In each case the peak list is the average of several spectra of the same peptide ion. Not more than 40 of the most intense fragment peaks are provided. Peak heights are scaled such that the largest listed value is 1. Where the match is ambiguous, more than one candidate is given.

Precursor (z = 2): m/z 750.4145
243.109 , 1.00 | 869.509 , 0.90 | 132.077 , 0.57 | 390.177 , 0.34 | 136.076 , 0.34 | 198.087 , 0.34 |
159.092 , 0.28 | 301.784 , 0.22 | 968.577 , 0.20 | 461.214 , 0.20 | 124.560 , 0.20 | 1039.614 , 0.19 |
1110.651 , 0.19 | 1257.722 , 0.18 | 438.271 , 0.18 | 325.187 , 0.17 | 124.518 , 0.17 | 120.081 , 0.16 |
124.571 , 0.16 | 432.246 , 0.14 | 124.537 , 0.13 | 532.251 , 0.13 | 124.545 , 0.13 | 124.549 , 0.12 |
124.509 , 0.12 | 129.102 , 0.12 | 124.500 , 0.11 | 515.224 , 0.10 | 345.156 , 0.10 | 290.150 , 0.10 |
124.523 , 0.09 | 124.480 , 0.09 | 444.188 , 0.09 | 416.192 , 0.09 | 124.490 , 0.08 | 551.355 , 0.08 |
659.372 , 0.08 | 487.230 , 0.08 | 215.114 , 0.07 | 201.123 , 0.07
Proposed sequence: [Carbamidomethyl]-GQFAAVPLNILGDK
Confidence: 0.99
Other possibilities: none close
Monoisotopic mass: 1498.8144 Da; Protein: Phosphoserine aminotransferase (serC, P23721); Residues: 78-91; Protein's organism: Escherichia coli; Order not fixed by the main ion series: G1-Q2, P7-L8, N9-I10, L11-K14
Peak labels:
120.08,Imm-F
129.10,y1-H2O
215.11,a2
243.11,b2
290.15,int. FAA
325.19,int. PLN
390.18,b3
432.25,y4
438.27,int. PLNI
444.19,b4-NH3
461.21,b4
515.22,b5-NH3
532.25,b5
551.36,int. PLNIL
659.37,y6
869.51,y8
968.58,y9
1039.61,y10
1110.65,y11
1257.72,y12

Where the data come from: Species: Escherichia coli. Fragmentation technique: HCD.